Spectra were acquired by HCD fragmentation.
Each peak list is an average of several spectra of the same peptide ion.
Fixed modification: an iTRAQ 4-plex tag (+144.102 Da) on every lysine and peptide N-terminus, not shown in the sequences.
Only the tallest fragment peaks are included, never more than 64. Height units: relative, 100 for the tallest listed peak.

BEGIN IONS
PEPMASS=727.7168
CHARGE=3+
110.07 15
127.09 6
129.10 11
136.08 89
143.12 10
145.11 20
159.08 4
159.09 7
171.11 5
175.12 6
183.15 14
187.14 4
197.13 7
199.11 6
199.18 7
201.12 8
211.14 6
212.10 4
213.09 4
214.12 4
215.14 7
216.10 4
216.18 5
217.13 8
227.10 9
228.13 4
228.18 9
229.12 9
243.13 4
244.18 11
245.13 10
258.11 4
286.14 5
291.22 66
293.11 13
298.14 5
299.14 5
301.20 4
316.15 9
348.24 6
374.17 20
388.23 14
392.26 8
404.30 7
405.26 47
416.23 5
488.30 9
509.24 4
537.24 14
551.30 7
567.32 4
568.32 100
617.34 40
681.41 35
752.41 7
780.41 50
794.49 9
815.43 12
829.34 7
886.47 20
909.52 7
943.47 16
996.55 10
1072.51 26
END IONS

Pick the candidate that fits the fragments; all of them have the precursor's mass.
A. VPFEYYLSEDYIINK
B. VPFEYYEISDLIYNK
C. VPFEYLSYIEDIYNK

The answer is B.

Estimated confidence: 99%
Ions assigned: 568.32 (y3); 136.08 (immonium Y); 291.22 (y1); 780.41 (b5); 405.26 (y2); 617.34 (b4); 681.41 (y4); 1072.51 (b7); 145.11 (tag ion); 374.17 (int(PFE)); 943.47 (b6); 537.24 (int(PFEY)); 388.23 (y2-NH3); 293.11 (int(EY)); 244.18 (b1); 245.13 (int(PF)); 996.55 (y7); 316.15 (int(ISD)); 794.49 (y5); 488.30 (b3); 229.12 (int(DL)); 201.12 (int(IS)); 217.13 (int(PF-CO)); 215.14 (int(EI-CO)); 752.41 (a5); 829.34 (int(PFEYYE)); 909.52 (y6); 551.30 (y3-NH3); 216.18 (a1); 298.14 (int(ISD-H2O)); 243.13 (int(EI))